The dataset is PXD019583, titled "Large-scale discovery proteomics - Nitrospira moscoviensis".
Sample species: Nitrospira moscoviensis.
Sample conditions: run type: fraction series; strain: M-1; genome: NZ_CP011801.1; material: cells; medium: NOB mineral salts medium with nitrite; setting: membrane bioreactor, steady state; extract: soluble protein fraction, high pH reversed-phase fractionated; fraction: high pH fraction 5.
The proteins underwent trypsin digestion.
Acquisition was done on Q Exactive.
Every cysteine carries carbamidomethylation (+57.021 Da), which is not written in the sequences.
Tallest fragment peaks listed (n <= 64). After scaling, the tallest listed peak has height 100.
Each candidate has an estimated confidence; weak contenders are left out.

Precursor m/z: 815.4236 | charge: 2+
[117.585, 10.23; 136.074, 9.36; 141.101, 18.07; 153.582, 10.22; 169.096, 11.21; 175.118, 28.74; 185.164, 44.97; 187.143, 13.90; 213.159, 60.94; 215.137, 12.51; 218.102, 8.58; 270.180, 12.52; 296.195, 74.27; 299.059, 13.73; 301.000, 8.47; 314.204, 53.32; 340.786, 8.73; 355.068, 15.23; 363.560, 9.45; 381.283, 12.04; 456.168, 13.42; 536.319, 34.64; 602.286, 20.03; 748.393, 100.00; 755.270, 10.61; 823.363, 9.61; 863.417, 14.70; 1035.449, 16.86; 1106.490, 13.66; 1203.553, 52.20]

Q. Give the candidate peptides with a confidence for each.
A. VITLPAGDDPDTFIR
Est. probability: 99%

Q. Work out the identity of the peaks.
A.
PA-CO internal 141.101
PA internal 169.096
y1 175.118
a2 185.164
IT-CO internal 187.143
b2 213.159
IT internal 215.137
b3-H2O 296.195
b3 314.204
PAGDD internal 456.168
y4 536.319
y11 2+ 602.286
y6 748.393
y7 863.417
y9 1035.449
y10 1106.490
y11 1203.553

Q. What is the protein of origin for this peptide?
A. DNA primase (dnaG, A0A0K2G8I1), residues 334 to 348.

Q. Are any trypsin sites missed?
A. No site was missed.